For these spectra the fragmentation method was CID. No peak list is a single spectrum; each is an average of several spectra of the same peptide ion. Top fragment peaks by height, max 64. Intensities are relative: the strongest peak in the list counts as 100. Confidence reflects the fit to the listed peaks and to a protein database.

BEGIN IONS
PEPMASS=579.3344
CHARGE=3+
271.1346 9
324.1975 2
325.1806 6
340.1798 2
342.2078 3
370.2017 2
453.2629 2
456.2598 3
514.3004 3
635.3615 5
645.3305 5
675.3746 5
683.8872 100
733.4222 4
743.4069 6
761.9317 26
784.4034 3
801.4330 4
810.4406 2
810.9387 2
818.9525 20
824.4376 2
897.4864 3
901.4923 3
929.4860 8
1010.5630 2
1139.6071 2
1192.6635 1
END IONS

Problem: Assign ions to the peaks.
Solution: 645.3305 [y5], 801.4330 [y6 +R], 514.3004 [y8++ +LL], 635.3615 [y10++ +IE], 683.8872 [y11++ +P], 733.4222 [y12++ +V], 761.9317 [y13++ +G], 818.9525 [y14++ +N], 271.1346 [b3 +VNG], 370.2017 [b4 +V], 784.4034 [y6-NH3], 897.4864 [y7-NH3], 1010.5630 [y8-NH3], 1139.6071 [y9-NH3], 675.3746 [y11-NH3++], 810.4406 [y14-NH3++], 342.2078 [a4], 340.1798 [int. PIE], 453.2629 [int. PIEL], 810.9387 [y14-NH3++ M+1]

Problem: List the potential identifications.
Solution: {"VNGVPIELLRPEMLR": "secure, 99%"}

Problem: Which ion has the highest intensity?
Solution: The ion y11++ accounts for m/z 683.8872: the last 11 residues (PIELLRPEMLR), charge 2+.